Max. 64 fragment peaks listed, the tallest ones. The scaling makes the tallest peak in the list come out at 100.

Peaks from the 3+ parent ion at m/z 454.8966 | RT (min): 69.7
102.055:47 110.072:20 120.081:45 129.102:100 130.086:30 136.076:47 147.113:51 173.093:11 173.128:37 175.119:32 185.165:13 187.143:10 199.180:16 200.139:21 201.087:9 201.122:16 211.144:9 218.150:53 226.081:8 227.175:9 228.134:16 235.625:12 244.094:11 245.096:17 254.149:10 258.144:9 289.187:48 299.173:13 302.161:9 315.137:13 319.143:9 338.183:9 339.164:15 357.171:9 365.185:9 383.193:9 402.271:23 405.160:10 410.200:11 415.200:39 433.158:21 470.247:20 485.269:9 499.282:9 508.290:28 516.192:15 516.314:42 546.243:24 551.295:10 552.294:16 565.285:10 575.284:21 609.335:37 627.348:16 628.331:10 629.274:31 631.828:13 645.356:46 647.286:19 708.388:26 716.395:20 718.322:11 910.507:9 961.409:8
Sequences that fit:
  LPM(ox)GMTAENLAAK - medium
  LPMGM(ox)TAENLAAK - very low
Observed mass: 1361.668 Da
Marked peaks, taking the likeliest candidate: y1-18 = 129.10, y2 = 218.15, y1 = 147.11, y3 = 289.19, immonium E = 102.06, y6 = 645.36, y5 = 516.31, b4 = 415.20, b6-18 = 629.27, y1-17 = 130.09, b5 = 546.24, y4 = 402.27, int. PM(ox)GM = 433.16, y2-18 = 200.14, y7 = 716.40, b6 = 647.29, y2-17 = 201.12, y6-18 = 627.35, int. NLA = 299.17, b7 = 718.32, y6-17 = 628.33, b2 = 211.14, y5-17 = 499.28, b9 = 961.41

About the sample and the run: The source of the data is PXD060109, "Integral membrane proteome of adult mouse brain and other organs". The sample comes from Mus musculus. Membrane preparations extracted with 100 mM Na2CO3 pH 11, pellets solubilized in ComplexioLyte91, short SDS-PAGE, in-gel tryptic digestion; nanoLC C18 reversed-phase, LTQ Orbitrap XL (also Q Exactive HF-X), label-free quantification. Sample details: genotype: wild type; material: heart; extract: integral membrane fraction (carbonate-extracted); time: adult. The digestion used trypsin.